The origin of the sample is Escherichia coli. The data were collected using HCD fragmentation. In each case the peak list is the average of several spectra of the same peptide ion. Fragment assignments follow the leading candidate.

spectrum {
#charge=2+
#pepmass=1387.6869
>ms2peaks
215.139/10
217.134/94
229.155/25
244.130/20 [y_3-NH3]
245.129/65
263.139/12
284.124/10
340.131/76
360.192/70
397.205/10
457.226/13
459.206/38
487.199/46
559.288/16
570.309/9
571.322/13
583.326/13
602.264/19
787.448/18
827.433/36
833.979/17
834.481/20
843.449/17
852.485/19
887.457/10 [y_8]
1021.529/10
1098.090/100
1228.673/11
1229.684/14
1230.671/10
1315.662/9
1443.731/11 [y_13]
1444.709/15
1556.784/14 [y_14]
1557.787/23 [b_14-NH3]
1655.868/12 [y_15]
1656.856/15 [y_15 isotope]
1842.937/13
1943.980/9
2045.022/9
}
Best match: TVAEMAQTTWVIENAELEQQIQGGK
Estimated confidence: 60%